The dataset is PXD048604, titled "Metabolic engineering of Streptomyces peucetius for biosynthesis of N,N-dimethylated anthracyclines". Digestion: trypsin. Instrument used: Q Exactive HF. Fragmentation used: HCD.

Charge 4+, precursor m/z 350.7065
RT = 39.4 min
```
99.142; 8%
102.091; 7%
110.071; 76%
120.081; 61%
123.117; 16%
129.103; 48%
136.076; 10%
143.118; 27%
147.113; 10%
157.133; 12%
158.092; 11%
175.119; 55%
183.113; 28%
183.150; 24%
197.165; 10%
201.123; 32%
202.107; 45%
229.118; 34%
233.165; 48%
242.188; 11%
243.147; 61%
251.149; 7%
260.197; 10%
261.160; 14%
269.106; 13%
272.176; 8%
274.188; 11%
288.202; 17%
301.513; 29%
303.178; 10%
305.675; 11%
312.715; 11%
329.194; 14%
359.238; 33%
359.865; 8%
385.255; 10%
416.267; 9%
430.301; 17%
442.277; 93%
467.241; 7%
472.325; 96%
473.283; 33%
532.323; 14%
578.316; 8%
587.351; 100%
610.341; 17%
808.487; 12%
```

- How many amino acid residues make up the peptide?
  Its length is 13 residues.

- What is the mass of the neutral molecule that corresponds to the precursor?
  The value is 1398.797 Da, the product of (m/z − 1.00728) and 4.

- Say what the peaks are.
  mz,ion
110.071,immonium H
158.092,y1-NH3
175.119,y1
183.150,a2
303.178,y3
305.675,y6++
416.267,y4
467.241,int HMVV
473.283,y5
578.316,int PLHMV
610.341,y6
808.487,y8

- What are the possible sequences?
    LPLHMVVHGIGAR [secure]